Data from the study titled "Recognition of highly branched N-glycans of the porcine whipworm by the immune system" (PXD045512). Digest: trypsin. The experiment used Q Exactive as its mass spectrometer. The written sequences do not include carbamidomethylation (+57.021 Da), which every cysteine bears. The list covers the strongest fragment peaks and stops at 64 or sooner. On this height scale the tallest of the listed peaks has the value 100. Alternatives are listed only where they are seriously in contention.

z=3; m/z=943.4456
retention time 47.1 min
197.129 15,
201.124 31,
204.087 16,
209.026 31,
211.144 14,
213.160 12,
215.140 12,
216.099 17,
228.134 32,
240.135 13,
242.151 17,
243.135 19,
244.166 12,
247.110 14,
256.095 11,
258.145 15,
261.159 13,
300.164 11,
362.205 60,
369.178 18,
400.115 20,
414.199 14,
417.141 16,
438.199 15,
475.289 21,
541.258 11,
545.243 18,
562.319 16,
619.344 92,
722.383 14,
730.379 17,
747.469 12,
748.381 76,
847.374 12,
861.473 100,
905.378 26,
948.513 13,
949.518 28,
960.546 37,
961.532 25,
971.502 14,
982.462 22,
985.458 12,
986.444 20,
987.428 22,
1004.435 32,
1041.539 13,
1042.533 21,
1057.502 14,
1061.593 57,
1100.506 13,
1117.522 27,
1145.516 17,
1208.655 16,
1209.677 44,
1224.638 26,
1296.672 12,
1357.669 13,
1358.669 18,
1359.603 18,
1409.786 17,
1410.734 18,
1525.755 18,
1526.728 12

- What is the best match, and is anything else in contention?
  1) LNADMSSADVLWDDAYTVLEGSISQK, 99%

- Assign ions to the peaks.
  201.12  internal TV
213.16  internal VL
215.14  internal LE-28
216.10  internal SQ
228.13  b2
243.14  internal LE
258.15  y2-17
362.21  y3
414.20  b4
417.14  internal WDD
475.29  y4
545.24  b5
562.32  y5
619.34  y6
730.38  y7-18
748.38  y7
861.47  y8
905.38  b9
960.55  y9
986.44  b10-18
987.43  b10-17
1004.44  b10
1061.59  y10
1100.51  b11-17
1117.52  b11
1224.64  y11
1410.73  y13
1525.76  y14